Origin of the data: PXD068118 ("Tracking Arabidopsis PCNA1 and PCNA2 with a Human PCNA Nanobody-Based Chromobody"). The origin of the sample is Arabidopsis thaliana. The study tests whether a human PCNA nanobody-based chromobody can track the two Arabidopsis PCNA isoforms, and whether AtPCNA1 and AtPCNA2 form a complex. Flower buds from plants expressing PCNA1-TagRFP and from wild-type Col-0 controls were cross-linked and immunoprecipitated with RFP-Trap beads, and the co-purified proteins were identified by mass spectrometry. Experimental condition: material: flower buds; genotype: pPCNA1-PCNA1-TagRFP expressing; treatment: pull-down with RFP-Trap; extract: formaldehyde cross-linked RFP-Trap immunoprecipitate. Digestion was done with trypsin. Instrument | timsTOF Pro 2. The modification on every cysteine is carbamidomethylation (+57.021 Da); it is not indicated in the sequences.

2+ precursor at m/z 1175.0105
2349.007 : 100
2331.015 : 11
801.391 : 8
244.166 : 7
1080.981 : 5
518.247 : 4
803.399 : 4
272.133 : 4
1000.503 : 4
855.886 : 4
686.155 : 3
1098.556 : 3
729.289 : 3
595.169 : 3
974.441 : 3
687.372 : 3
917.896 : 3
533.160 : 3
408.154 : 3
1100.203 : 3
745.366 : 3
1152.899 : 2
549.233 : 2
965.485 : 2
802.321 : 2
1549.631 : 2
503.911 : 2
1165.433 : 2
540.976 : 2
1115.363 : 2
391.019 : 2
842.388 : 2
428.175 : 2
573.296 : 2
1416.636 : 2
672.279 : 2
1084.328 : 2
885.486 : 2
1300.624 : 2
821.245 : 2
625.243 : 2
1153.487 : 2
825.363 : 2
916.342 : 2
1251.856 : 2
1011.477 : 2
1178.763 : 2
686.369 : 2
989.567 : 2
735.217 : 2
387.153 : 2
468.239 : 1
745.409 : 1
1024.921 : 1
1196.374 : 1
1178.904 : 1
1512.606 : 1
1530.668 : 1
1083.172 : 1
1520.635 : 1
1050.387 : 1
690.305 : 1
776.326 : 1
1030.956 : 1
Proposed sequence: STTLDGDEDDDSPTVDEAELPK
Chance of being right: 90%
Could also be: -
Mods: none | Calculated mass: 2348.0027 Da | Intensity explained: 53% | Backbone bonds with an ion: 9 of 21 | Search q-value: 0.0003 | From protein: Protein decapping 5 (DCP5, Q9C658) | Residues: 486-507 | Organism: Arabidopsis thaliana | Neutral mass: 2348.006 Da | Order not fixed by the main ion series: S1-T2, T3-D5, G6-D7, D11-S12, P13-V15, E17-L20, P21-K22
Peak annotations:
2349.007 : 100 [precursor]
2331.015 : 11 [?]
801.391 : 8 [y7]
244.166 : 7 [y2]
1080.981 : 5 [y20++]
518.247 : 4 [b5]
803.399 : 4 [?]
272.133 : 4 [?]
1000.503 : 4 [?]
855.886 : 4 [?]
686.155 : 3 [?]
1098.556 : 3 [y10]
729.289 : 3 [?]
595.169 : 3 [?]
974.441 : 3 [?]
687.372 : 3 [?]
917.896 : 3 [?]
533.160 : 3 [?]
408.154 : 3 [?]
1100.203 : 3 [?]
745.366 : 3 [?]
1152.899 : 2 [?]
549.233 : 2 [?]
965.485 : 2 [?]
802.321 : 2 [?]
1549.631 : 2 [?]
503.911 : 2 [?]
1165.433 : 2 [?]
540.976 : 2 [?]
1115.363 : 2 [?]
391.019 : 2 [?]
842.388 : 2 [?]
428.175 : 2 [?]
573.296 : 2 [?]
1416.636 : 2 [?]
672.279 : 2 [b7-H2O]
1084.328 : 2 [?]
885.486 : 2 [?]
1300.624 : 2 [y12]
821.245 : 2 [?]
625.243 : 2 [?]
1153.487 : 2 [?]
825.363 : 2 [?]
916.342 : 2 [b9-H2O]
1251.856 : 2 [?]
1011.477 : 2 [?]
1178.763 : 2 [?]
686.369 : 2 [y6]
989.567 : 2 [?]
735.217 : 2 [?]
387.153 : 2 [?]
468.239 : 1 [?]
745.409 : 1 [?]
1024.921 : 1 [?]
1196.374 : 1 [?]
1178.904 : 1 [?]
1512.606 : 1 [?]
1530.668 : 1 [y14]
1083.172 : 1 [?]
1520.635 : 1 [?]
1050.387 : 1 [?]
690.305 : 1 [b7]
776.326 : 1 [?]
1030.956 : 1 [?]